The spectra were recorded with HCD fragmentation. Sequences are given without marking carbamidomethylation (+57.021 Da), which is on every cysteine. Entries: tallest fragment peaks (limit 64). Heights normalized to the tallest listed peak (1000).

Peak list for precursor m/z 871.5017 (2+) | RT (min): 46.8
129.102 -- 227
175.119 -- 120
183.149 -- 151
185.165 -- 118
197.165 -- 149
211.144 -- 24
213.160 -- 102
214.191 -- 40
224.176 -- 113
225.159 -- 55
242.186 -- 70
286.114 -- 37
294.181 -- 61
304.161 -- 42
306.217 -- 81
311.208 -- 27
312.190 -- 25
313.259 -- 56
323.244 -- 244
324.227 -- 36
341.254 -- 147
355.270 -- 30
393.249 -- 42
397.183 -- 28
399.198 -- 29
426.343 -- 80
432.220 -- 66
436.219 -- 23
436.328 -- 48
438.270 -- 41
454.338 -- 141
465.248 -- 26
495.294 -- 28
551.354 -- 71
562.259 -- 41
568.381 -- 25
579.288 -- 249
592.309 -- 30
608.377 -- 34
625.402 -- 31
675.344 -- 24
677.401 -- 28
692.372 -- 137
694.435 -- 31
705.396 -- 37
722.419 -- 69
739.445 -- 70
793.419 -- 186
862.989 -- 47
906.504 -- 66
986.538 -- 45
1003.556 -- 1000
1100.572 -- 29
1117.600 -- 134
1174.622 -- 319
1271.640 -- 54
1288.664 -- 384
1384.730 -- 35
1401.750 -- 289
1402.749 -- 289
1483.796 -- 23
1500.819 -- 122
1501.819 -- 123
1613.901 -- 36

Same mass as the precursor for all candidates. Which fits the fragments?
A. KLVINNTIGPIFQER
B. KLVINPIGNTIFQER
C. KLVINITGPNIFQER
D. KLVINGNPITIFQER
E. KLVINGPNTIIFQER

The answer is D.

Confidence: confident, 99%
Explained peaks:
y8	1003.56
y11	1288.66
y10	1174.62
y12	1401.75
y12 iso1	1402.75
y4	579.29
b3-H2O	323.24
y6	793.42
int(PI-CO)	183.15
b3	341.25
b4	454.34
y5	692.37
y9	1117.60
y13 iso1	1501.82
y13	1500.82
y1	175.12
int(LV-CO)	185.17
b2-H2O	224.18
int(LV)	213.16
a4	426.34
b5-NH3	551.35
b7	739.45
b2	242.19
b7-NH3	722.42
y3	432.22
y7	906.50
int(PIT-H2O)	294.18
a3	313.26
b2-NH3	225.16
y11-NH3	1271.64
b4-H2O	436.33
p-NH3²⁺	862.99
y8-NH3	986.54
y2	304.16
y4-NH3	562.26
a2	214.19
int(NGN)	286.11
b3-NH3	324.23
y14	1613.90
y12-NH3	1384.73
b6-NH3	608.38
b6	625.40
int(INGN)	399.20
y9-NH3	1100.57
b5	568.38
int(PIT)	312.19
int(PI)	211.14
y5-NH3	675.34
y13-NH3	1483.80